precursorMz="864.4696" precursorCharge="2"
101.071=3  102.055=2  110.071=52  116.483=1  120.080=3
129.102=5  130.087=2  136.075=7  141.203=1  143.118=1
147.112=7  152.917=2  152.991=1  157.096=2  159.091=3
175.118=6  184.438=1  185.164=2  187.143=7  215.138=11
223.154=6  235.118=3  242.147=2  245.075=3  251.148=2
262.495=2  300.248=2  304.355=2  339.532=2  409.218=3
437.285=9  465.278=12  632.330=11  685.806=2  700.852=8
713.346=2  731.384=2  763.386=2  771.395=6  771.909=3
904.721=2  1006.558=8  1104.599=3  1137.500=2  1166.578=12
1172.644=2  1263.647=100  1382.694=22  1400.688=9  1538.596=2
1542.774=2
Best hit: TLIHPC[+57.0215]SQGIVIFSR (high, 99%)
Mods: carbamidomethylation on C6
Molecular formula: C77H126N22O21S
Monoisotopic mass: 1726.9189 Da
Protein: Protein SLFN14 (SLFN14, P0C7P3)
Protein's organism: Homo sapiens
Assigned peaks: [(1263.647, "y11"), (110.071, "imm H"), (1382.694, "y12-H2O"), (465.278, "b4"), (1166.578, "y10"), (632.330, "y11²⁺"), (215.138, "b2"), (437.285, "a4"), (1400.688, "y12"), (1006.558, "y9"), (700.852, "y12²⁺"), (187.143, "a2"), (175.118, "y1"), (223.154, "internal IH-CO"), (101.071, "imm Q"), (409.218, "y3"), (120.080, "imm F"), (235.118, "internal HP"), (251.148, "internal IH")]

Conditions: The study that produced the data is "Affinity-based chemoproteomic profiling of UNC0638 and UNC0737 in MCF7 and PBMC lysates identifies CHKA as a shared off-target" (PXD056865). The sample analysed here came from Homo sapiens. Experimental condition: strain: peripheral blood mononuclear cells; material: whole cell lysate; extract: affinity pull-down on immobilised UNC0965 (biotinylated UNC0638). Protein digestion was performed with trypsin. The experiment used Q Exactive as its mass spectrometer. Multiply charged fragments may be listed at their singly charged m/z, since the data were charge-deconvoluted.